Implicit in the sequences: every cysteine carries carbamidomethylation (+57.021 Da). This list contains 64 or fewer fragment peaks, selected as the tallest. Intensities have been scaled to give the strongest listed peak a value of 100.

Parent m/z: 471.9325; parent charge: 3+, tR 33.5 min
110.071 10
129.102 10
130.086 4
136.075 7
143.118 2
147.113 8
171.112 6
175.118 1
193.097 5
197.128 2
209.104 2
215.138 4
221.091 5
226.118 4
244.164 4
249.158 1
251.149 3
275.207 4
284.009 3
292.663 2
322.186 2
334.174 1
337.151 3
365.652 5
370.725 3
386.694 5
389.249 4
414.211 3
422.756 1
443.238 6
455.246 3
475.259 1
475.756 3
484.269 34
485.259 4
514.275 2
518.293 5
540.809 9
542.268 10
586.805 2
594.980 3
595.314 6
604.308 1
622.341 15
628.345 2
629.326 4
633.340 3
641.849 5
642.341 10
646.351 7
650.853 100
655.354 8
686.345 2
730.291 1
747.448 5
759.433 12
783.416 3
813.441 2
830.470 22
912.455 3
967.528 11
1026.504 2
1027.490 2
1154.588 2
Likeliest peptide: IGYLHAIQENKK
Reliability: 99%
Modified residues: none
Molecular formula: C64H104N18O18
Theoretical neutral mass: 1412.7776 Da
Bond coverage: 11 of 11
Protein: Small integral membrane protein 8 (SMIM8, Q96KF7)
Position in protein: 64-75
Measured neutral mass: 1412.776 Da
Explained peaks:
m/z 110.071: Imm-H
m/z 129.102: y1-H2O
m/z 130.086: y1-NH3
m/z 136.075: Imm-Y
m/z 143.118: a2
m/z 147.113: y1
m/z 171.112: b2
m/z 193.097: GY-CO internal
m/z 209.104: HA internal
m/z 221.091: GY internal
m/z 251.149: LH internal
m/z 275.207: y2
m/z 292.663: b5(2+)
m/z 322.186: LHA internal
m/z 334.174: b3
m/z 389.249: y3
m/z 414.211: YLH internal
m/z 475.259: y8-H2O(2+)
m/z 475.756: y8-NH3(2+)
m/z 484.269: y8(2+)
m/z 518.293: y4
m/z 540.809: y9(2+)
m/z 622.341: y10(2+)
m/z 628.345: y5-H2O
m/z 629.326: y5-NH3
m/z 641.849: y11-H2O(2+)
m/z 642.341: y11-NH3(2+)
m/z 646.351: y5
m/z 650.853: y11(2+)
m/z 655.354: b6
m/z 759.433: y6
m/z 813.441: y7-NH3
m/z 830.470: y7
m/z 967.528: y8

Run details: In terms of species, the sample is from Homo sapiens. Dissociation method: HCD.